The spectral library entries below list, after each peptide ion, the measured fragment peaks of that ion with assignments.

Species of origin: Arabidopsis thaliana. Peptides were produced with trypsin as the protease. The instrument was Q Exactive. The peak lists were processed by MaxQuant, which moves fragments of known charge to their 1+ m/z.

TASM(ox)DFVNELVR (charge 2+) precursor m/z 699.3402
121.729	3	?
131.678	3	?
136.076	7	?
145.097	11	a2
148.850	3	?
151.660	3	?
154.050	5	?
161.749	4	?
173.092	14	b2
175.119	13	y1
184.406	3	?
200.038	4	?
225.890	3	?
235.074	8	int. SM(ox)
242.113	7	b3-H2O
242.669	4	?
274.186	10	y2
297.230	4	?
297.751	4	?
330.537	4	?
350.101	27	int. SM(ox)D
389.149	5	b4-H2O
439.276	15	?
453.163	5	?
516.312	7	y4
572.293	7	?
599.405	5	?
630.356	58	y5
643.622	5	?
667.843	5	?
690.338	5	precursor-H2O(2+)
718.555	5	?
729.423	77	y6
845.126	6	?
852.049	5	?
876.493	47	y7
932.510	7	?
934.014	5	?
991.520	100	y8
1033.569	6	?
1092.746	5	?
1138.552	6	y9
1161.582	10	y10-CH4SO
1225.594	18	y10
Posterior probability: 0.99

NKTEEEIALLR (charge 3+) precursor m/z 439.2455
120.081	4	?
129.102	4	?
130.050	1	?
147.113	1	?
151.123	1	?
156.113	1	?
157.133	5	int. IA-CO
158.092	1	y1-NH3
167.081	1	?
173.129	4	?
175.119	17	y1
185.128	6	int. IA
195.076	1	?
197.128	1	?
199.180	2	?
201.123	2	?
207.113	2	?
209.092	1	?
213.087	1	int. TE-H2O
225.134	1	b2-H2O
226.118	3	b2-NH3
231.097	3	int. TE
236.666	1	y4(2+)
241.082	3	int. EE-H2O
243.145	5	b2
259.074	1	?
259.093	1	int. EE
271.175	7	y2-NH3
288.202	20	y2
354.177	3	?
360.139	3	int. TEE
366.163	3	b6(2+)
384.259	1	y3-NH3
393.178	1	?
401.286	39	y3
472.323	100	y4
473.236	1	b4
489.182	3	int. TEEE
577.294	5	?
584.265	4	b5-H2O
585.407	26	y5
601.401	2	?
602.277	7	b5
617.278	1	?
627.259	4	?
672.401	8	?
677.329	1	?
694.349	1	?
695.296	3	?
713.308	8	b6-H2O
714.450	4	y6
731.318	27	b6
844.406	3	b7
858.485	8	?
1211.533	11	?
1315.586	14	?
Posterior probability: 0.98